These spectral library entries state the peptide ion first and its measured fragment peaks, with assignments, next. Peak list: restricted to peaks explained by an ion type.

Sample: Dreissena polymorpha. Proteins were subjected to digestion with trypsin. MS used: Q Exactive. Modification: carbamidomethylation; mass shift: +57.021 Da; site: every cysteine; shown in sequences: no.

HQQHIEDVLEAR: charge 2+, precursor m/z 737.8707
110.072 <100.00> imm H
175.119 <46.30> y1
246.156 <67.97> y2
248.115 <17.75> b2-H2O
249.098 <53.67> b2-NH3
266.124 <71.72> b2
376.171 <48.40> b3-H2O
377.157 <7.87> b3-NH3
394.183 <18.49> b3
541.289 <8.72> y9++
587.350 <44.34> y5
644.319 <9.03> b5
660.333 <15.13> y11-H2O++
660.833 <32.61> y11-NH3++
702.375 <23.28> y6
831.422 <56.83> y7
888.410 <15.13> b7
944.503 <54.59> y8
1081.569 <64.95> y9
1191.615 <8.97> y10-H2O
1192.600 <33.26> y10-NH3
1209.617 <57.95> y10
P(correct): 0.99